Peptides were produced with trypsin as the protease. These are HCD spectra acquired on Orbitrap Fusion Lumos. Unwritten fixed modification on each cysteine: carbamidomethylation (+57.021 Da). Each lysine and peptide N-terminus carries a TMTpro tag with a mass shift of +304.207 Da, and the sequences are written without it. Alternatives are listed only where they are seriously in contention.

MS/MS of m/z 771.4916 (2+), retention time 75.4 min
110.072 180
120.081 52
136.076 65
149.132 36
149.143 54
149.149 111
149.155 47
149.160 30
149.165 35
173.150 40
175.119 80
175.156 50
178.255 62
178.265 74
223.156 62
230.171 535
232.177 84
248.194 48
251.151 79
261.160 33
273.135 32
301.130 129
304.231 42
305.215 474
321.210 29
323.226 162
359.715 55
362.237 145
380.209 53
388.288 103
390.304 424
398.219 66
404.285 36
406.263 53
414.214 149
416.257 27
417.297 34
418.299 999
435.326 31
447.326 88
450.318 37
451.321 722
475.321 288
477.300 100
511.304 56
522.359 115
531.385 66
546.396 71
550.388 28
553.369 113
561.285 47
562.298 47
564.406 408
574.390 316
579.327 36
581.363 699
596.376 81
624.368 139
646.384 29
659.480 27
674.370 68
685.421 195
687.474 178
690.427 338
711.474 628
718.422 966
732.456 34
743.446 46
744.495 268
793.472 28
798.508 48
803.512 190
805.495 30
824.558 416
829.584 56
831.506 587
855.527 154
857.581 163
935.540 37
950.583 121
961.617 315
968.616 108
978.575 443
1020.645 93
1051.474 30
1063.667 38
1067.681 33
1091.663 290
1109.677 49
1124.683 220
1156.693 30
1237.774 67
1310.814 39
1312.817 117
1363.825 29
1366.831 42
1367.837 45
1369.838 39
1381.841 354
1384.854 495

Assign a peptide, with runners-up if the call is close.
LYHLFLK
Conf.: 99%

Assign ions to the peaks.
418.299 b1 | 718.422 b3 | 451.321 y1 | 581.363 b2 | 711.474 y3 | 831.506 b4 | 305.215 whole tag | 978.575 b5 | 390.304 a1 | 824.558 y4 | 564.406 y2 | 690.427 a3 | 961.617 y5 | 1091.663 b6 | 1124.683 y6 | 803.512 a4 | 110.072 immonium H | 414.214 internal-YHL | 301.130 internal-YH | 950.583 a5 | 553.369 a2 | 251.151 internal-HL | 546.396 y2-H2O | 398.219 internal-HLF | 136.076 immonium Y | 223.156 internal-HL-CO | 511.304 internal-HLFL | 120.081 immonium F | 561.285 internal-YHLF | 1063.667 a6 | 261.160 internal-LF | 273.135 internal-YH-CO | 416.257 b4++
Apparently also in the isolation window: GLVLGIYAK (2+), giving 475.321 b2 | 522.359 y2 | 574.390 b3 | 685.421 y3 | 687.474 b4 | 744.495 b5 | 798.508 y4 | 855.527 y5 | 857.581 b6 | 968.616 y6 | 1020.645 b7 | 1067.681 y7